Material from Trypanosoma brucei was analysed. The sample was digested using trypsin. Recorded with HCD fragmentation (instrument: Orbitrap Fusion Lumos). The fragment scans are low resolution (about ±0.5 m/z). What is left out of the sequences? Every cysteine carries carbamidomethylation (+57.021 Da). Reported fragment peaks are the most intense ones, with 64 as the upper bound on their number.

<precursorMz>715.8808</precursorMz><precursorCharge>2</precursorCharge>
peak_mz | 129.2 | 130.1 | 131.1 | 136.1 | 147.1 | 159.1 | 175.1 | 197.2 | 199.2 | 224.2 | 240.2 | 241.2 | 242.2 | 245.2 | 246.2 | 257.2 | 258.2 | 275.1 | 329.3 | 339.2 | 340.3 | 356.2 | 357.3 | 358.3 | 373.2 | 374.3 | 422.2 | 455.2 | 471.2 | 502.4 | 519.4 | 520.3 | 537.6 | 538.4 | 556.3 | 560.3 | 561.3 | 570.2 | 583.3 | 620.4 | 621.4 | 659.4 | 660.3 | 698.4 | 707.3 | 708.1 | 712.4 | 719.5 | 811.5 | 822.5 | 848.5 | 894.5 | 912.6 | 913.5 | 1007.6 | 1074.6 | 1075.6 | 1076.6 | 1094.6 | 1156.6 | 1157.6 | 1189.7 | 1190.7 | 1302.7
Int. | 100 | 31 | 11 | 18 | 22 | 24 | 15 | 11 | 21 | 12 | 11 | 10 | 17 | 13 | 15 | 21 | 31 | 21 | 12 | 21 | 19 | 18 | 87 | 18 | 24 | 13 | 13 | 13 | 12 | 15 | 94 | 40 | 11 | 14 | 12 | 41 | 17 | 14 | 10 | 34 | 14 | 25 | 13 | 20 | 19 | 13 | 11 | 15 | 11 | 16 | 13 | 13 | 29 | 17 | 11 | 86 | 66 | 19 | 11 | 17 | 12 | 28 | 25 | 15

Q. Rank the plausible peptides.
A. KLDPEEVTPFQK
ID confidence: 99%

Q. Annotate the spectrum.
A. 129.2 -> y1-H2O | 519.4 -> y4 | 357.3 -> b3 | 1074.6 -> y9 | 1075.6 -> y9 M+1 | 520.3 -> y4 M+1 | 620.4 -> y5 | 258.2 -> y2-NH3 | 912.6 -> b8 | 1189.7 -> y10 | 1190.7 -> y10 M+1 | 147.1 -> y1 | 275.1 -> y2 | 257.2 -> y2-H2O | 339.2 -> b3-H2O | 358.3 -> b3 M+1 | 913.5 -> b8 M+1 | 242.2 -> b2 | 1156.6 -> b10 | 502.4 -> y4-NH3 | 1302.7 -> y11 | 719.5 -> y6 | 621.4 -> y5 M+1 | 894.5 -> b8-H2O | 848.5 -> y7 | 422.2 -> y3 | 329.3 -> a3 | 1157.6 -> b10 M+1 | 224.2 -> b2-H2O | 811.5 -> b7 | 712.4 -> b6 | 583.3 -> b5

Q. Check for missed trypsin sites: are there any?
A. The enzyme failed to cut after K1, giving a count of 1.